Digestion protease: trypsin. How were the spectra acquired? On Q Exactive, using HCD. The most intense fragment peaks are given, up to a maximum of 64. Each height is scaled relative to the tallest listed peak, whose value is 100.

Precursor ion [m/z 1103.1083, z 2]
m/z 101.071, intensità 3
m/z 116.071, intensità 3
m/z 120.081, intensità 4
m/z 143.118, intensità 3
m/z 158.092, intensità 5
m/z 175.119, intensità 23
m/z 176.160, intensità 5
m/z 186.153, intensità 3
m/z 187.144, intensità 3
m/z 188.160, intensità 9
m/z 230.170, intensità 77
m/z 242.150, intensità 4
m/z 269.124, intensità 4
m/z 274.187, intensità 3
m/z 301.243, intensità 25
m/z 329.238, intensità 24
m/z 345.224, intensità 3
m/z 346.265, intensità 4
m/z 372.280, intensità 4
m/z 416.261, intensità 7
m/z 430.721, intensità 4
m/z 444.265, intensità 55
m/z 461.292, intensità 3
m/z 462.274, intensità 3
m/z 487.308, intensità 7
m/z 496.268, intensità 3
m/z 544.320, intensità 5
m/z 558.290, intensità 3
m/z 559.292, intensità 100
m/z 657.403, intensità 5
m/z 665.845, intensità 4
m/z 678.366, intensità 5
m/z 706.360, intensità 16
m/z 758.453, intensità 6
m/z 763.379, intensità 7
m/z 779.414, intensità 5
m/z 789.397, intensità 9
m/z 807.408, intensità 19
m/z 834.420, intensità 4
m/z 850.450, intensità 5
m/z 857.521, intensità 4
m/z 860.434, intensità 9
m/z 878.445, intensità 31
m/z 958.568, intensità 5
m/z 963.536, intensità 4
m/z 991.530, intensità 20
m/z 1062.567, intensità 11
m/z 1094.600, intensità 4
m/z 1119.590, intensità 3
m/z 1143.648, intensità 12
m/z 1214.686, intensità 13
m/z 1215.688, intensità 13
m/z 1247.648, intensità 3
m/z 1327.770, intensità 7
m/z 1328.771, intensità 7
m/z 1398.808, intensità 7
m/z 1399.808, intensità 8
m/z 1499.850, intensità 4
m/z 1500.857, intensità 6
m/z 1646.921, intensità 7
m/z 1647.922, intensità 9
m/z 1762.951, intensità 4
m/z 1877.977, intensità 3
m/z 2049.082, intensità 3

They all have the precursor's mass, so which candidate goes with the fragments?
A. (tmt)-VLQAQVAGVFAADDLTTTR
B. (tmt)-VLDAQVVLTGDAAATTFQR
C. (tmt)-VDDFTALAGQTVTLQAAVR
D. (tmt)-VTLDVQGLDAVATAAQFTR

Chosen: C ((tmt)-VDDFTALAGQTVTLQAAVR). Matched fragment ions of the b and y series: 4 for A, 2 for B, 25 for C and 2 for D.

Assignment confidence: very high
Assigned peaks:
- 175.119: y(1)
- 274.187: y(2)
- 345.224: y(3)
- 416.261: y(4)
- 544.320: y(5)
- 657.403: y(6)
- 758.453: y(7)
- 857.521: y(8)
- 958.568: y(9)
- 1143.648: y(11)
- 1214.686: y(12)
- 1327.770: y(13)
- 1398.808: y(14)
- 1499.850: y(15)
- 1646.921: y(16)
- 329.238: b(1)
- 444.265: b(2)
- 559.292: b(3)
- 706.360: b(4)
- 807.408: b(5)
- 878.445: b(6)
- 991.530: b(7)
- 1062.567: b(8)
- 1119.590: b(9)
- 1247.648: b(10)
- 158.092: y(1)-NH3
- 789.397: b(5)-H2O
- 860.434: b(6)-H2O
- 301.243: a(1)
- 678.366: a(4)
- 779.414: a(5)
- 850.450: a(6)
- 963.536: a(7)
- 1094.600: parent-NH3 2+
- 242.150: int LQ
- 101.071: imm(Q)
- 120.081: imm(F)
- 230.170: cleaved tag
- 1215.688: y(12) isotope
- 1328.771: y(13) isotope
- 1399.808: y(14) isotope
- 1500.857: y(15) isotope
- 1647.922: y(16) isotope